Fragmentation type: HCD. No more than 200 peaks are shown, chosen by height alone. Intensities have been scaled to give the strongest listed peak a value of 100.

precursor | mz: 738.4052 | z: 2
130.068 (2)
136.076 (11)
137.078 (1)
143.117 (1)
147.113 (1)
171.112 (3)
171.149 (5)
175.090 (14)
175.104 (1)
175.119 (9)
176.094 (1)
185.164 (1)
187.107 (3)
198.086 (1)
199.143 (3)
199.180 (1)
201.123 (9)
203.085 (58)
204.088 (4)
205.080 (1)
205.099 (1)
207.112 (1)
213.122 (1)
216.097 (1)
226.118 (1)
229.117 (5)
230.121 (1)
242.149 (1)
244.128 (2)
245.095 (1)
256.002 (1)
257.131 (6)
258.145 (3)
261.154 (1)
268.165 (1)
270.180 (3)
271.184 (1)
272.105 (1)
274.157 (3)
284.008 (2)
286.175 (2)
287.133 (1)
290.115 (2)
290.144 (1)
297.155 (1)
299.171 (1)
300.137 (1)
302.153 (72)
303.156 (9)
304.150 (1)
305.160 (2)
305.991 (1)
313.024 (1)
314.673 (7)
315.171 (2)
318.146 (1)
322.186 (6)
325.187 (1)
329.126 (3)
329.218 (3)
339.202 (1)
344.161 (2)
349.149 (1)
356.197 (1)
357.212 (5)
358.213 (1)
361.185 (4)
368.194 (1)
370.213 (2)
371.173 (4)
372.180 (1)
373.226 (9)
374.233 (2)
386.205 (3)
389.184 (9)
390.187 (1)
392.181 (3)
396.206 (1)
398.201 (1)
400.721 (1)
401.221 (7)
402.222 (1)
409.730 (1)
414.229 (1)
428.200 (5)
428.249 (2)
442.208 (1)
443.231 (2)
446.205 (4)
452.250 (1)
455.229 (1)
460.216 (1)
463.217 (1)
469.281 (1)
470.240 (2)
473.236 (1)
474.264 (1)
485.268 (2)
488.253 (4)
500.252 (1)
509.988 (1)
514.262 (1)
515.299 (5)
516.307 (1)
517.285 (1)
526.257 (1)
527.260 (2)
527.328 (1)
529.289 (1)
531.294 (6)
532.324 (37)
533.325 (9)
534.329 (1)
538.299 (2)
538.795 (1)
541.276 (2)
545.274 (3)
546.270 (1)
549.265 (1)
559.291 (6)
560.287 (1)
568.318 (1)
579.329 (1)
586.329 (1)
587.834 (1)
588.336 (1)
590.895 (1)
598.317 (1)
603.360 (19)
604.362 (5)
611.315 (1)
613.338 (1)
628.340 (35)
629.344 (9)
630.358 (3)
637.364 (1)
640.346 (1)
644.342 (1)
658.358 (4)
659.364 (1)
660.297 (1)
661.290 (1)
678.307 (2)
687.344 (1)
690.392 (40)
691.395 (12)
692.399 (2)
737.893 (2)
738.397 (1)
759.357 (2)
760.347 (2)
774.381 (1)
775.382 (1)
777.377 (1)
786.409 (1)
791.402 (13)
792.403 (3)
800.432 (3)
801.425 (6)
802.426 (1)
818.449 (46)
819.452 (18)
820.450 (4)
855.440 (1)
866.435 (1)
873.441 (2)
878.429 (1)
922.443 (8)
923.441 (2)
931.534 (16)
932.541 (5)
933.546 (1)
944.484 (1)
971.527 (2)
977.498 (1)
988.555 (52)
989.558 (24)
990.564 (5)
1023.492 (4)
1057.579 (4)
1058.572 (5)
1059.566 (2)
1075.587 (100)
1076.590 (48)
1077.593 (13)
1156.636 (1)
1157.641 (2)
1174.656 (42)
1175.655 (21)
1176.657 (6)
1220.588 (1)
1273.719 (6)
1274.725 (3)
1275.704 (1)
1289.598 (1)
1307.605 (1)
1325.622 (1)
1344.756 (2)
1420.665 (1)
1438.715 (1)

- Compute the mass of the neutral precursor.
  1474.796 Da, found by subtracting 1.00728 from the m/z and multiplying the difference by 2.

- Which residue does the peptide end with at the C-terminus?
  R, that is, arginine.

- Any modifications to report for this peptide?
  Negative.

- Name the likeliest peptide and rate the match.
  1. MAVVSGLQSAPIFR (very high)

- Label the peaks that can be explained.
  143.117	int AV-28
171.112	int AV
171.149	int VV-28
175.090	a2
175.119	y1
176.094	a2 13C
187.107	int VS
198.086	int QS-18
199.143	int VV
203.085	b2
204.088	b2 13C
216.097	int QS
226.118	int VSG-18
242.149	int LQ
244.128	int VSG
258.145	int SGL
268.165	int VVS-18
270.180	int AVV
271.184	int AVV 13C
274.157	a3
286.175	int VVS
287.133	int QSA
299.171	int GLQ
302.153	b3
303.156	b3 13C
305.160	y2-17
322.186	y2
357.212	int AVVS
358.213	int PIF
373.226	a4
374.233	a4 13C
386.205	int SGLQ
400.721	y7-18^2+
401.221	b4
402.222	b4 13C
409.730	y7^2+
470.240	b5-18
488.253	b5
515.299	y4-17
516.307	y4-17 13C
527.260	b6-18
529.289	y10-18^2+
532.324	y4
533.325	y4 13C
534.329	y4 13C2
538.299	y10^2+
545.274	b6
586.329	y5-17
587.834	y11^2+
588.336	y11^2+ 13C
603.360	y5
604.362	y5 13C
637.364	y12^2+
640.346	b7-18
658.358	b7
659.364	b7 13C
690.392	y6
691.395	y6 13C
692.399	y6 13C2
786.409	b8
800.432	y7-18
801.425	y7-17
802.426	y7-17 13C
818.449	y7
819.452	y7 13C
820.450	y7 13C2
855.440	b9-18
873.441	b9
931.534	y8
932.541	y8 13C
933.546	y8 13C2
944.484	b10
971.527	y9-17
988.555	y9
989.558	y9 13C
990.564	y9 13C2
1057.579	y10-18
1075.587	y10
1076.590	y10 13C
1077.593	y10 13C2
1156.636	y11-18
1174.656	y11
1175.655	y11 13C
1176.657	y11 13C2
1273.719	y12
1274.725	y12 13C
1344.756	y13

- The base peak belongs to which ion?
  The identity of the m/z 1075.587 peak is y10: the last 10 residues (SGLQSAPIFR), charge 1+.